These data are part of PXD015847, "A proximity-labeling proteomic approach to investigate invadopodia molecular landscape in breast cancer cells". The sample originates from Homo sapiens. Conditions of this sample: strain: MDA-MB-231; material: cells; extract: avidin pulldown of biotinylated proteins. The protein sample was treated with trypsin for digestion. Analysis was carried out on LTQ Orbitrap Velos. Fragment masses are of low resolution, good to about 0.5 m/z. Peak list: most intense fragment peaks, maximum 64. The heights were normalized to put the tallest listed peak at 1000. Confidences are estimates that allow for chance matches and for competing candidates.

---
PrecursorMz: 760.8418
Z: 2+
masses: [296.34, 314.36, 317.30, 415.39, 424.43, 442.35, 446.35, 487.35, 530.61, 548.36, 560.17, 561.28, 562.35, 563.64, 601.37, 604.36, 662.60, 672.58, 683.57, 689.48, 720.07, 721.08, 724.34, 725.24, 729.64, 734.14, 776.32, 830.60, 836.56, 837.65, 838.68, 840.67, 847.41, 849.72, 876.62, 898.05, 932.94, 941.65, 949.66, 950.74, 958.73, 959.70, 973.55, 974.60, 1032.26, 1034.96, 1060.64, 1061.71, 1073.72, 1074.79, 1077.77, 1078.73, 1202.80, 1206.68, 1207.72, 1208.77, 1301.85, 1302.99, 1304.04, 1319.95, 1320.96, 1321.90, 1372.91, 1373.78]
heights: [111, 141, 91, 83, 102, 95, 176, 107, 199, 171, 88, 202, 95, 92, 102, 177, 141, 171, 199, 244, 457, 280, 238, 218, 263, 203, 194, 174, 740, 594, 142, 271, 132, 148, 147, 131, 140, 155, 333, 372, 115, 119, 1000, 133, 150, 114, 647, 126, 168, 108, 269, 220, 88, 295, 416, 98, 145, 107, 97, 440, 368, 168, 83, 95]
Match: (+42.01)-EAAFSPGQQDWSR (0.75) or other (0.25)
Observed mass: 1519.669 Da
Marked peaks: y8 973.55; y9 1060.64; y10 1207.72; y10++ 604.36; b8 830.60; b5 548.36; b10 1073.72; y7 876.62; b3 314.36; y8 isotope 974.60; y9 isotope 1061.71; b9 958.73; b3-H2O 296.34; b10 isotope 1074.79; y8++ 487.35; y10 isotope 1208.77